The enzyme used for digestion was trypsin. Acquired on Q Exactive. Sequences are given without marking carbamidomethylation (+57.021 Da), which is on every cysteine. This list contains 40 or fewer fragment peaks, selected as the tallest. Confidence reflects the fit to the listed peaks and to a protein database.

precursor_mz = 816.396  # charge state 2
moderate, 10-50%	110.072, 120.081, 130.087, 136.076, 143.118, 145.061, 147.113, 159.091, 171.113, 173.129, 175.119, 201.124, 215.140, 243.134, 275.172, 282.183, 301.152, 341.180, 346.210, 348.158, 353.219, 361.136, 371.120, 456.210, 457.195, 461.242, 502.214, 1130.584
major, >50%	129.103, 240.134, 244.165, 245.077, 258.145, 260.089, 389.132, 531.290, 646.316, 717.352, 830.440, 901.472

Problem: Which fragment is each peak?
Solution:
b3+ 260.09
y1-H2O+ 129.10
y2-NH3+ 258.15
b4+ 389.13
y7+ 717.35
y9+ 901.47
int. DE 245.08
y8+ 830.44
y5+ 531.29
y6+ 646.32
int. EL 243.13
y11+ 1130.58
y1+ 147.11
b4-H2O+ 371.12
int. LT 215.14
y3+ 346.21
b2+ 145.06
int. TQA 301.15
a4+ 361.14
y2+ 275.17
b5+ 502.21
y1-NH3+ 130.09

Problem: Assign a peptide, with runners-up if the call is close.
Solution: SGDELTQALADANAQK (confident)